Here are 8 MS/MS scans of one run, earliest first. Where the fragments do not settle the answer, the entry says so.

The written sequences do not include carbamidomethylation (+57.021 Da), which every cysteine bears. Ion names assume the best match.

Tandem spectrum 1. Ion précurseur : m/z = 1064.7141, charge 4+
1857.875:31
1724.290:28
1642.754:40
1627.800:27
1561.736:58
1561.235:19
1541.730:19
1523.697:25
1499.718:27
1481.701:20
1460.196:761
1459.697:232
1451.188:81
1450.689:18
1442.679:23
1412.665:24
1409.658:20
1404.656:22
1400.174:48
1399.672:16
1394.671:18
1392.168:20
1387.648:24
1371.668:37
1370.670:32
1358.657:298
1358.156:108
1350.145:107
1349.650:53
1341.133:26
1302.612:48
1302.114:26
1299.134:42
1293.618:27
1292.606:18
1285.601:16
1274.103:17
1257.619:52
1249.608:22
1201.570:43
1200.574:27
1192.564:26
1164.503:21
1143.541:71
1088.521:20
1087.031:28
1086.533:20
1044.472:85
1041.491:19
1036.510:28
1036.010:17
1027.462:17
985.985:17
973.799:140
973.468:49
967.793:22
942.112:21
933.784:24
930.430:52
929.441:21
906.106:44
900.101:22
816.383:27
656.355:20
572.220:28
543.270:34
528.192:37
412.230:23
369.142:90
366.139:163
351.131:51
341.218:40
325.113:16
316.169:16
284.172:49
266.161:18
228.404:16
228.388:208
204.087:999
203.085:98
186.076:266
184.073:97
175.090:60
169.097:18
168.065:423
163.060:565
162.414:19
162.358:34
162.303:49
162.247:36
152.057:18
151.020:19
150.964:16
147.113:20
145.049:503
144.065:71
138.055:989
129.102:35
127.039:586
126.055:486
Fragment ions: 129.102 = y1-H2O, 138.055 = oxonium HexNAc fragment, 144.065 = oxonium HexNAc fragment, 147.113 = y1, 168.065 = oxonium HexNAc-2H2O, 175.090 = a2, 186.076 = oxonium HexNAc-H2O, 203.085 = b2, 204.087 = oxonium HexNAc, 266.161 = y2-H2O, 284.172 = y2, 316.169 = b3, 366.139 = oxonium HexHexNAc, 412.230 = y3, 528.192 = oxonium Hex2HexNAc, 543.270 = y4, 656.355 = y5, 816.383 = y6, 930.430 = y7, 973.468 = b10, 1036.010 = y17++, 1036.510 = y17++ isotope, 1044.472 = y8, 1086.533 = y18++, 1087.031 = b20++, 1143.541 = y9, 1200.574 = y21++, 1358.156 = Y0++, 1358.657 = Y0++ isotope, 1370.670 = y11, 1371.668 = y11 isotope, 1459.697 = b14, 1481.701 = y12-H2O, 1499.718 = y12, 1561.235 = Y2++, 1561.736 = Y2++ isotope, 1627.800 = y13
Top candidate: MALGGNTTLNDKENIVNNCLMQHK + an N-glycan of composition HexNAc2Hex7 (+1540.529 Da) (site open) [90%]

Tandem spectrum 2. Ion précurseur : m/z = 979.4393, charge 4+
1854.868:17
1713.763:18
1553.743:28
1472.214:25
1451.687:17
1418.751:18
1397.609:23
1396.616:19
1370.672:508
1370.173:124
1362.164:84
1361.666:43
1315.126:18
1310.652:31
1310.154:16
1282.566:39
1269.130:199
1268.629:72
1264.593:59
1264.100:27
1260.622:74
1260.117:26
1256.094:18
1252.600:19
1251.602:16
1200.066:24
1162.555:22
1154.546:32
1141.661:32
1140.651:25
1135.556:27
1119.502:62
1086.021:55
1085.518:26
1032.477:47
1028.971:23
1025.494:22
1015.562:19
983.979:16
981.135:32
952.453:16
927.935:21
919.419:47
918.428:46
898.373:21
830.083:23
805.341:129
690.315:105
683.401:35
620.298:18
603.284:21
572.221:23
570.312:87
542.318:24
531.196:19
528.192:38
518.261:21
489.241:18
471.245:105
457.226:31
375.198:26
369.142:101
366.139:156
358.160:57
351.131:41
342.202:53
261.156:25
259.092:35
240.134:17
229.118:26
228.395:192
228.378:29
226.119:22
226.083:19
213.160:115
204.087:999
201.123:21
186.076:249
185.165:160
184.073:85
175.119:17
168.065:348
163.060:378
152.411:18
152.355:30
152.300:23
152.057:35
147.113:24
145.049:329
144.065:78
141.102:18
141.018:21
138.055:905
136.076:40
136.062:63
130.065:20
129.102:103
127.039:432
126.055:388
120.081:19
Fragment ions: 129.102 = y1-H2O, 136.076 = immonium Y, 138.055 = oxonium HexNAc fragment, 144.065 = oxonium HexNAc fragment, 147.113 = y1, 168.065 = oxonium HexNAc-2H2O, 185.165 = a2, 186.076 = oxonium HexNAc-H2O, 201.123 = internal IS, 204.087 = oxonium HexNAc, 213.160 = b2, 229.118 = internal VE, 259.092 = internal EE, 261.156 = y2, 342.202 = b3, 358.160 = internal VEE, 366.139 = oxonium HexHexNAc, 375.198 = y3, 457.226 = internal VEEV, 471.245 = b4, 489.241 = y4, 528.192 = oxonium Hex2HexNAc, 542.318 = a5, 570.312 = b5, 603.284 = y5, 683.401 = b6, 690.315 = y6, 805.341 = y7, 918.428 = y8, 983.979 = y17++, 1032.477 = y9, 1119.502 = y10, 1140.651 = b10, 1141.661 = b10 isotope, 1162.555 = y20++, 1268.629 = Y0++, 1269.130 = Y0++ isotope, 1282.566 = y11, 1370.173 = Y1++, 1396.616 = y12, 1397.609 = y12 isotope
Top candidate: IVEEVISEKLN[Glycan:HexNAc2Hex6]YSNIDSNNNNK [90%]
Monoisotopic mass: 3913.7210 Da
Share of listed intensity explained: 55%

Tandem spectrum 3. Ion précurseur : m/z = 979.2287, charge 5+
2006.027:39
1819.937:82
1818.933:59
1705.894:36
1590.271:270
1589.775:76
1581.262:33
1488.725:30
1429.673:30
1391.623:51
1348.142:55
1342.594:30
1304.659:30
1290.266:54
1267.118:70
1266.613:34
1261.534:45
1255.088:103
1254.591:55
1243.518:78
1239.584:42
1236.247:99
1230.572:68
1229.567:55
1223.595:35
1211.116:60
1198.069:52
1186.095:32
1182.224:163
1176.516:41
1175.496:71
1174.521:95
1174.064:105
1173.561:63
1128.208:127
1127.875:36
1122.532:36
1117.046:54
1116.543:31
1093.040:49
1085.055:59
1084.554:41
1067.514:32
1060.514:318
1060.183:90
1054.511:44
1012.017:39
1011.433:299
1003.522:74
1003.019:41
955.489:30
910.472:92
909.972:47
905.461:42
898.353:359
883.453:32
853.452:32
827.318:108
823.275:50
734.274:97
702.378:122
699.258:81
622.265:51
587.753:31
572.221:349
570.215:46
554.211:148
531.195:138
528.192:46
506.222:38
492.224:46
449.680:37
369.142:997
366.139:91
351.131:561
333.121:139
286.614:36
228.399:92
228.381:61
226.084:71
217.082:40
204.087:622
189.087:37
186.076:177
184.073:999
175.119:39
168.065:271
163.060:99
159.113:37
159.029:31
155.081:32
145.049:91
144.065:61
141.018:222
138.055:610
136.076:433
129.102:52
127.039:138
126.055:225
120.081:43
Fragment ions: 120.081 = immonium F, 136.076 = immonium Y, 138.055 = oxonium HexNAc fragment, 144.065 = oxonium HexNAc fragment, 168.065 = oxonium HexNAc-2H2O, 175.119 = y1, 186.076 = oxonium HexNAc-H2O, 189.087 = a2, 204.087 = oxonium HexNAc, 217.082 = b2, 366.139 = oxonium HexHexNAc, 449.680 = b8++, 506.222 = b9++, 528.192 = oxonium Hex2HexNAc, 570.215 = b5, 587.753 = b10++, 622.265 = b11-H2O++, 699.258 = b6, 827.318 = b7, 898.353 = b8, 1011.433 = b9, 1060.183 = Y1+++, 1060.514 = Y1+++ isotope, 1127.875 = Y2+++, 1128.208 = Y2+++ isotope, 1230.572 = b23-NH3++, 1243.518 = b11-H2O, 1261.534 = b11, 1342.594 = b12-H2O, 1589.775 = Y1++, 1590.271 = Y1++ isotope
Top candidate: SESEHEQALYSVNGFNGALSDKIPLNR with an N-glycan of about 1915 Da, composition not settled, taking the precursor as the M+2 isotope peak [90%]

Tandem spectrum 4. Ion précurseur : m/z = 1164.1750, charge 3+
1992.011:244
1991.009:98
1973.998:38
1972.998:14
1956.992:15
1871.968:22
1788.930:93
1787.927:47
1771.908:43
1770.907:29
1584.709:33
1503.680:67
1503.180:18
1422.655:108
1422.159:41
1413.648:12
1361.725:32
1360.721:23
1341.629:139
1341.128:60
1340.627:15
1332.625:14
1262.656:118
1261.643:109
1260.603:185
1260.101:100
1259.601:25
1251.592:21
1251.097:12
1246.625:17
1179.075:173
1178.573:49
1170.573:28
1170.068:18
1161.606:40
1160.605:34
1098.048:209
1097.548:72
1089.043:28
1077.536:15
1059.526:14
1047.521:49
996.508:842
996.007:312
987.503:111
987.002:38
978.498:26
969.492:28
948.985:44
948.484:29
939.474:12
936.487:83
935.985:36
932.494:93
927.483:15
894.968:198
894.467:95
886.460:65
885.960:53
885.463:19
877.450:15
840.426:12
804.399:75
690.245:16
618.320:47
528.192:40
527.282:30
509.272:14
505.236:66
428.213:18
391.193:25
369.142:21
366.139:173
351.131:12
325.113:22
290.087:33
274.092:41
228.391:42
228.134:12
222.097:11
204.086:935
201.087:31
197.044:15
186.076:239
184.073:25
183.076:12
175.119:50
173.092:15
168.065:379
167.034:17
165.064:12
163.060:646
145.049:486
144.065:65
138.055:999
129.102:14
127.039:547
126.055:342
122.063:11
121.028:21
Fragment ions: 138.055 = oxonium HexNAc fragment, 144.065 = oxonium HexNAc fragment, 168.065 = oxonium HexNAc-2H2O, 173.092 = a2, 175.119 = y1, 183.076 = b2-H2O, 186.076 = oxonium HexNAc-H2O, 201.087 = b2, 204.086 = oxonium HexNAc, 228.134 = internal LN, 366.139 = oxonium HexHexNAc, 391.193 = y3, 428.213 = b4, 505.236 = y4, 509.272 = b5-H2O, 527.282 = b5, 528.192 = oxonium Hex2HexNAc, 618.320 = y5, 804.399 = y6, 894.467 = Y0++, 894.968 = Y0++ isotope, 932.494 = y7, 996.007 = Y1++, 1047.521 = y8, 1097.548 = Y2++, 1160.605 = y9, 1161.606 = y9 isotope, 1178.573 = Y3++, 1259.601 = Y4++, 1261.643 = y10, 1262.656 = y10 isotope, 1340.627 = Y5++, 1360.721 = y11, 1361.725 = y11 isotope, 1787.927 = Y0, 1788.930 = Y0 isotope, 1991.009 = Y1
Top candidate: EALN[Glycan:HexNAc2Hex8]VTLDKWINSER [90%]
Monoisotopic mass: 3489.5027 Da
Share of listed intensity explained: 46%

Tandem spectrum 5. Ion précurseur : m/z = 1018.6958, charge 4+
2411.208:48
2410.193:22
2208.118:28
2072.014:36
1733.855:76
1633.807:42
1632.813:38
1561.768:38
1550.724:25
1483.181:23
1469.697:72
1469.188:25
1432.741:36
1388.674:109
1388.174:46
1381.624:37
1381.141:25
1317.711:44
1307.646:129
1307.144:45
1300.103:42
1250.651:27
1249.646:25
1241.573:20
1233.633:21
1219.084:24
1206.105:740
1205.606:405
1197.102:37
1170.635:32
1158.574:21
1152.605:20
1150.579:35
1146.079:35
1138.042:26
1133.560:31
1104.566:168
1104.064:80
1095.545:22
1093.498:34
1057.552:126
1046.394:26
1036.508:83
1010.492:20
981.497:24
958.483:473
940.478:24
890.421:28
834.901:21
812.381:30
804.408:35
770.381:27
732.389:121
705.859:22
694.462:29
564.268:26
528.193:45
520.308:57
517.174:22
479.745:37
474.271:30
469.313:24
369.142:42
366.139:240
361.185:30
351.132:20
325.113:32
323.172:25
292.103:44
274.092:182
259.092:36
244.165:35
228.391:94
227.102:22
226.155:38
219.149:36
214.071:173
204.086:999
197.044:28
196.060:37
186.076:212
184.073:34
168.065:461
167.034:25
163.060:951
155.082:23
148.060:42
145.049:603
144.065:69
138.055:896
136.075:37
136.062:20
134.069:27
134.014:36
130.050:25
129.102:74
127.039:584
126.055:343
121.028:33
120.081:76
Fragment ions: 120.081 = immonium F, 129.102 = y1-H2O, 138.055 = oxonium HexNAc fragment, 144.065 = oxonium HexNAc fragment, 168.065 = oxonium HexNAc-2H2O, 186.076 = oxonium HexNAc-H2O, 204.086 = oxonium HexNAc, 219.149 = a2, 227.102 = internal PE, 361.185 = b3, 366.139 = oxonium HexHexNAc, 474.271 = b4, 479.745 = y9++, 520.308 = y5, 528.193 = oxonium Hex2HexNAc, 732.389 = y7, 890.421 = b8, 940.478 = y9-H2O, 958.483 = y9, 1057.552 = y10, 1104.064 = Y0++, 1104.566 = Y0++ isotope, 1133.560 = b10-NH3, 1150.579 = b10, 1170.635 = y11, 1205.606 = Y1++, 1206.105 = Y1++ isotope, 1249.646 = b11, 1250.651 = b11 isotope, 1307.144 = Y2++, 1307.646 = Y2++ isotope, 1317.711 = y12, 1388.174 = Y3++, 1388.674 = Y3++ isotope, 1432.741 = y13, 1469.188 = Y4++, 1469.697 = Y4++ isotope, 1561.768 = y14, 1632.813 = y15, 1633.807 = y15 isotope, 1733.855 = y16, 2410.193 = Y1, 2411.208 = Y1 isotope
Top candidate: FVNITAEDFIVPEPDGTSKK carrying about 1865 Da of N-glycan of unsettled composition [90%]

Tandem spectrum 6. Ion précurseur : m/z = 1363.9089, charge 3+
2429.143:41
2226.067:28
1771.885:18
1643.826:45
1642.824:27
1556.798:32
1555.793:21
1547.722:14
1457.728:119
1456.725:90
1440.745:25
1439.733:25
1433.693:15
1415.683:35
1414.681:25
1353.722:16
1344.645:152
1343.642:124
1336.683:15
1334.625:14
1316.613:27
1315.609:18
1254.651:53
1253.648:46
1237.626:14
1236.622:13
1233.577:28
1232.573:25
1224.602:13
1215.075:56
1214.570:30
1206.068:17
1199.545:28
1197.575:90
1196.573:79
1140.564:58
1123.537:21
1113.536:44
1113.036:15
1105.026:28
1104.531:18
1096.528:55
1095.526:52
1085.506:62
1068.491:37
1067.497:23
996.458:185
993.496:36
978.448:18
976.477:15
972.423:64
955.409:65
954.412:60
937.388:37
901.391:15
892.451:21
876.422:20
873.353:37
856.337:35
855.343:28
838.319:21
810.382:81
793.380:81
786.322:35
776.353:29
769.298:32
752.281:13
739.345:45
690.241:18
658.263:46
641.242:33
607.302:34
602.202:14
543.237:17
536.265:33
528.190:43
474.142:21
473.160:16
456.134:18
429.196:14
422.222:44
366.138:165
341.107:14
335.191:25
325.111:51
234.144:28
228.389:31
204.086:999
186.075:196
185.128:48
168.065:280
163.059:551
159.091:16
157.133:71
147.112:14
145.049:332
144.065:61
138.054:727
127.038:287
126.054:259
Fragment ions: none made
Top candidate: unidentified

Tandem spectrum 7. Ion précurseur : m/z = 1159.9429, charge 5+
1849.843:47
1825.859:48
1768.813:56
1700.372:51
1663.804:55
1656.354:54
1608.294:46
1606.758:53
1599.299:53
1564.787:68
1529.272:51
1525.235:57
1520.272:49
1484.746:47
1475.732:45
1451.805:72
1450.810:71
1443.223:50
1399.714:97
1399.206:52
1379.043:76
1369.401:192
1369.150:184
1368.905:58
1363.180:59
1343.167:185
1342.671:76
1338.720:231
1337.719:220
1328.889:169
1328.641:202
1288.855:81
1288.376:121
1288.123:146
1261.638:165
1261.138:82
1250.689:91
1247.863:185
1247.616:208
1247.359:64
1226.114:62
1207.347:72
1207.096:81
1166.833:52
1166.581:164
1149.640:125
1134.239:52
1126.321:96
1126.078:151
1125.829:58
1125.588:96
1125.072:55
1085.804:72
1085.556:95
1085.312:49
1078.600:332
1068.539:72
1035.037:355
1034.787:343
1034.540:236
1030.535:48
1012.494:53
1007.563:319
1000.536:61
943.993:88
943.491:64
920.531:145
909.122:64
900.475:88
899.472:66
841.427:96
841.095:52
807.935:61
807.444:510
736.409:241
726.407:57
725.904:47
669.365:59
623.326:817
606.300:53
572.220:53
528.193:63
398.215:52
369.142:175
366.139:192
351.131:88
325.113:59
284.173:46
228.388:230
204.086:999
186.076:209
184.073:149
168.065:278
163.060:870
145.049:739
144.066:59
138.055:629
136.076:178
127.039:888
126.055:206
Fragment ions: none made
Top candidate: no reliable match

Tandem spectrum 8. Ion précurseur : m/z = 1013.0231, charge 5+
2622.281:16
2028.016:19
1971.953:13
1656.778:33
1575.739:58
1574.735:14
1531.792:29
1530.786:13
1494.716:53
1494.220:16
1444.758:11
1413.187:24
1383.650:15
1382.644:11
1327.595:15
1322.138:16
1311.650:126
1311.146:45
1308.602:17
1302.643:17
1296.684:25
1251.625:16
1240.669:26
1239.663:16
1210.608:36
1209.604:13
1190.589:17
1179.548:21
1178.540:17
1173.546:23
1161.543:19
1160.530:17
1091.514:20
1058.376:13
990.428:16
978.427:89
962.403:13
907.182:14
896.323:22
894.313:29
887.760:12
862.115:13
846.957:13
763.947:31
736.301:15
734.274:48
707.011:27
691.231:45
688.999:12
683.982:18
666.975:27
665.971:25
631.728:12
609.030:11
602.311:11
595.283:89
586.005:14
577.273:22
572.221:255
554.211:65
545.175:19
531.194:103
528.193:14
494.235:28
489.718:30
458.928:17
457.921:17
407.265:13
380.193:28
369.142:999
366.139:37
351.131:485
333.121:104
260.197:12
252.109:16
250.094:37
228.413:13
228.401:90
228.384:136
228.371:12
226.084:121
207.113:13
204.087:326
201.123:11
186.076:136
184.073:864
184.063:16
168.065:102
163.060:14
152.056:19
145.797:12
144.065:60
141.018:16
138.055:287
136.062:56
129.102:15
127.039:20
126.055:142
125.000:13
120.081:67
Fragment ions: 120.081 = immonium F, 129.102 = y1-H2O, 138.055 = oxonium HexNAc fragment, 144.065 = oxonium HexNAc fragment, 168.065 = oxonium HexNAc-2H2O, 186.076 = oxonium HexNAc-H2O, 204.087 = oxonium HexNAc, 260.197 = y2, 366.139 = oxonium HexHexNAc, 380.193 = b3, 407.265 = y3, 489.718 = b9++, 494.235 = b4, 528.193 = oxonium Hex2HexNAc, 577.273 = b5-H2O, 595.283 = b5, 978.427 = b9, 1091.514 = b10, 1160.530 = b11-H2O, 1161.543 = b11-H2O isotope, 1178.540 = b11, 1179.548 = b11 isotope, 1209.604 = Y0++, 1240.669 = y11, 1311.146 = Y1++, 1311.650 = Y1++ isotope, 1382.644 = b13, 1383.650 = b13 isotope, 1574.735 = Y4++
Top candidate: IEHNTPNGDISFGPVFNATFLK carrying about 2642 Da of N-glycan of unsettled composition, taking the precursor as the M+1 isotope peak [90%]

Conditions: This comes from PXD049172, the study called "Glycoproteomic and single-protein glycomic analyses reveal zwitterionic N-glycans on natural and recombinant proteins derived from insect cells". Species listed for the study: Spodoptera frugiperda and Trichoplusia ni. Qualitative glycoproteomic survey of the native N-glycoproteome of insect cell lines used for recombinant protein production, looking for non-human glycan features such as phosphorylcholine and glucuronic acid. Whole-cell tryptic digests were enriched for glycopeptides by ion-pairing HILIC, and individual fractions were analysed by LC-MS/MS. These runs are fractions of a single pooled Sf9 sample. Sf9 cells grown 4 days in plain IPL-41 medium, lysed in urea, reduced, alkylated and trypsin-digested; C18-SPE cleanup, then IP-HILIC (TSK-Amide 80) glycopeptide fractionation; data-dependent nanoLC-ESI-MS/MS on an Orbitrap Exploris 480. Sample conditions: strain: Sf9; material: whole cell lysate; medium: IPL-41 medium without additives; time: 4 days; extract: tryptic glycopeptides, IP-HILIC enriched; fraction: IP-HILIC fraction 35. Proteolytic enzyme: trypsin. Acquired on Orbitrap Exploris 480.